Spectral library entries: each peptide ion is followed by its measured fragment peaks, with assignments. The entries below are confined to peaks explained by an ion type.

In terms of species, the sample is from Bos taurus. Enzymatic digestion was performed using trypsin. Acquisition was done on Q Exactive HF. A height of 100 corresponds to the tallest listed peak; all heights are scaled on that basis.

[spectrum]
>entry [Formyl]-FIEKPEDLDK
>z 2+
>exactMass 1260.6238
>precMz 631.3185
m/z,I(rel),assignment
102.055,8,Imm-E
120.081,11,Imm-F
129.102,95,y1-H2O
130.086,21,y1-NH3
147.113,45,y1
240.134,40,int EK-H2O
258.145,8,int EK
261.159,22,a2
262.139,23,y2
289.154,45,b2
342.128,5,int PED
375.224,23,y3
422.723,8,y7^2
455.214,8,int PEDL
478.733,5,y8-NH3^2
490.251,10,y4
543.786,5,y9^2
570.241,19,int PEDLD
622.310,14,precursor-H2O^2
698.338,7,y6-H2O
716.344,100,y6
844.444,23,y7
887.416,9,b7
955.470,7,y8-H2O
973.488,20,y8
1115.534,9,b9
Match confidence: 0.85

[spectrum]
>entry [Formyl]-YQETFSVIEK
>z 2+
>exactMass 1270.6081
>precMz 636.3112
m/z,I(rel),assignment
101.071,50,Imm-Q
120.081,72,Imm-F
129.102,69,y1-H2O
130.086,38,y1-NH3
136.076,74,Imm-Y
147.113,46,y1
164.071,58,a1
192.066,36,b1
258.145,54,y2-H2O
276.153,30,y2
292.129,23,a2
302.115,26,b2-H2O
320.124,100,b2
389.238,62,y3
449.165,27,b3
532.207,20,b4-H2O
550.216,24,b4
575.340,47,y5
627.300,31,precursor-H2O^2
722.404,65,y6
823.454,66,y7
952.493,49,y8
Match confidence: 0.90

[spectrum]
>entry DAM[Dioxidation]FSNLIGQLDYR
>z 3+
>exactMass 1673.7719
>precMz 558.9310
m/z,I(rel),assignment
120.081,33,Imm-F
136.076,15,Imm-Y
159.077,9,a2
175.119,20,y1
186.088,17,int GQ
187.072,10,b2
338.183,54,y2
350.100,24,b3
453.209,15,y3
566.296,11,y4
584.207,9,b5
751.372,100,y6
811.328,24,b7
864.456,17,y7
Match confidence: 0.90